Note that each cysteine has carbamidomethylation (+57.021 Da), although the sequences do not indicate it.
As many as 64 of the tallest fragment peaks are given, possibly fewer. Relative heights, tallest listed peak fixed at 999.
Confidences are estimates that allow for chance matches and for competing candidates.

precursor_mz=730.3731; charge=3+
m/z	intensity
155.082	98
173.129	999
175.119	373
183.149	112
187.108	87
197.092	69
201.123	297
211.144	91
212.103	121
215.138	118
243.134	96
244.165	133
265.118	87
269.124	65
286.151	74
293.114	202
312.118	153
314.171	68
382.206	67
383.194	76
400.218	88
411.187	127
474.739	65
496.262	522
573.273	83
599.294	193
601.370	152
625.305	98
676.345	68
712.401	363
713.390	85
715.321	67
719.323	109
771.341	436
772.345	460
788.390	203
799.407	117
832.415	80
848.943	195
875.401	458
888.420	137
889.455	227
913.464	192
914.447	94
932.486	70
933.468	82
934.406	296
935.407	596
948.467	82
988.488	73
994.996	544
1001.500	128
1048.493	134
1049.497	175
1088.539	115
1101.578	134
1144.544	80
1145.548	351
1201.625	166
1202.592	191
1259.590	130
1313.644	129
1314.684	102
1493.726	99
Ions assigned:
- 173.129: a2
- 175.119: y1
- 201.123: b2
- 265.118: internal YE-CO
- 293.114: internal YE
- 496.262: y4
- 625.305: y5
- 771.341: y6-NH3
- 799.407: y13^2
- 848.943: y14^2
- 875.401: y7
- 913.464: y15^2
- 988.488: y8
- 994.996: y16^2
- 1088.539: b9
- 1101.578: y9
- 1201.625: b10
- 1313.644: y11
Sequence: SIYEVQRPDLISYEPHSR
P(correct): 0.99
Mods: none
Share of listed intensity explained: 44%
Cleavages seen: 11 of 17
From protein: Actin-binding LIM protein 3 (Ablim3, Q69ZX8)
Protein's organism: Mus musculus

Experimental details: Sample source (organism): Mus musculus. Sample conditions: material: whole brain lysate immunoprecipitate; treatment: control IgG IP; extract: gel plug in-gel tryptic digest. The digesting enzyme was trypsin. Instrument: Q Exactive Plus; fragmentation: HCD.